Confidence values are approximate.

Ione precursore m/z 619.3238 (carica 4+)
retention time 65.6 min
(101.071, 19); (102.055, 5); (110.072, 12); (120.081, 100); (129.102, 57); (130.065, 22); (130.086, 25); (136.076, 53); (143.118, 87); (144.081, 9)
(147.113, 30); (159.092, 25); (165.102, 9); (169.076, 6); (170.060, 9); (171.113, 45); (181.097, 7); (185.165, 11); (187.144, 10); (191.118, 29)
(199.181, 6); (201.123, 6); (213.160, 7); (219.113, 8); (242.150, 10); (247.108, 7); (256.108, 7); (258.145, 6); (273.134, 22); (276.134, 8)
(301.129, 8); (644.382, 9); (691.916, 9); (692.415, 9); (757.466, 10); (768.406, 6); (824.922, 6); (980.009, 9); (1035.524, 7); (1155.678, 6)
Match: AVAFQNSQTRIIENLH[+57.0215]DVAYK (prob. 0.25); AVAFQNSQTRIIENLHD[+57.0215]VAYK (prob. 0.05)
Precursor neutral mass: 2473.266 Da
Assignments (first sequence): 101.071: immonium Q | 102.055: immonium E | 110.072: immonium H | 120.081: immonium F | 129.102: y1-H2O | 130.086: y1-NH3 | 136.076: immonium Y | 143.118: a2 | 147.113: y1 | 171.113: b2 | 191.118: internal AF-CO | 219.113: internal AF | 242.150: b3 | 276.134: internal FQ

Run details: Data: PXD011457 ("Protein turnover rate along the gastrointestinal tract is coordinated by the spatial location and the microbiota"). The sample was prepared from Mus musculus. Experimental condition: fraction: SAX fraction pH 3. Digest: trypsin. The peptide ions were fragmented by HCD.